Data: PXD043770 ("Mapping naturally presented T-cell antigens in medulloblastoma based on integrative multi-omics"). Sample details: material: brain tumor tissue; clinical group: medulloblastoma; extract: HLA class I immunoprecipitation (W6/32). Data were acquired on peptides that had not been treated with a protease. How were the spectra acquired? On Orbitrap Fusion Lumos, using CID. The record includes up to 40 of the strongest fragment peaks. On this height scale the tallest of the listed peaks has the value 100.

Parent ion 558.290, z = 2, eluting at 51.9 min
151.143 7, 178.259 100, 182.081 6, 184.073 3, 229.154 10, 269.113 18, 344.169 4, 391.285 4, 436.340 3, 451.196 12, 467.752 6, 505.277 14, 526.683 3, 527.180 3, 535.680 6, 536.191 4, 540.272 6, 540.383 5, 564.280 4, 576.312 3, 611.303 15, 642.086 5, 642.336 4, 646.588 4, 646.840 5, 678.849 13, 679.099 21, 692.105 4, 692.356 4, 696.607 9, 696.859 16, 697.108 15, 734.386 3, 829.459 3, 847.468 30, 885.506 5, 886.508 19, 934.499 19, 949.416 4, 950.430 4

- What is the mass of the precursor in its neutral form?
  It comes to 1114.565 Da, via (m/z − 1.00728) × 2.

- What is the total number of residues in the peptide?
  Number of residues: 11.

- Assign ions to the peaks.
  847.468 = b9 | 934.499 = b10 | 269.113 = y2 | 611.303 = y6 | 505.277 = b5 | 182.081 = y1 | 540.272 = y5 | 692.356 = y7-H2O | 734.386 = b8 | 576.312 = b6 | 829.459 = b9-H2O

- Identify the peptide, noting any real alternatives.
  1. NPPPVAGTISY	0.99